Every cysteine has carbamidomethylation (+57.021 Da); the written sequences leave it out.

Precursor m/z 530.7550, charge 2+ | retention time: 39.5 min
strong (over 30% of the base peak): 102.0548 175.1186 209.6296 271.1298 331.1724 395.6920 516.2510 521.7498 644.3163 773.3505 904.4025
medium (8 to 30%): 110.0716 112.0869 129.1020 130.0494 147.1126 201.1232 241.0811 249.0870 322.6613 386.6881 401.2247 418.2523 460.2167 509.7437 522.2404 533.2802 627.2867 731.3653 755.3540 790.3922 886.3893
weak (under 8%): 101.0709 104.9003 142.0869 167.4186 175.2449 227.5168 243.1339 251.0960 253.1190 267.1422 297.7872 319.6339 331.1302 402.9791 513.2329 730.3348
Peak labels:
| m/z | ion |
|---|---|
| 175.1186 | y(1) +R |
| 418.2523 | y(3) +SR |
| 533.2802 | y(4) +D |
| 267.1422 | y(4)^2 |
| 331.1724 | y(5)^2 +Q |
| 790.3922 | y(6) +E |
| 395.6920 | y(6)^2 |
| 460.2167 | y(7)^2 +E |
| 142.0869 | b(1) +[+27.9949]-L |
| 271.1298 | b(2) +E |
| 886.3893 | b(7) |
| 401.2247 | y(3)-NH3 |
| 516.2510 | y(4)-NH3 |
| 644.3163 | y(5)-NH3 |
| 322.6613 | y(5)-NH3^2 |
| 773.3505 | y(6)-NH3 |
| 386.6881 | y(6)-H2O^2 |
| 253.1190 | b(2)-H2O |
| 243.1339 | a(2) |
| 521.7498 | precursor-H2O^2 |
| 522.2404 | precursor-NH3^2 |
| 101.0709 | imm(Q) |
| 102.0548 | imm(E) |
| 112.0869 | imm(R-NH3) |
First choice: [+27.9949]-LEEQDSRR
Confidence: fair, 80%
Lower-ranked matches: none found

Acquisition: In terms of species, the sample is from Saccharomyces cerevisiae. Sample details: material: mitochondria. Proteins were proteolysed with trypsin. The mass spectrometer was Orbitrap Exploris 480.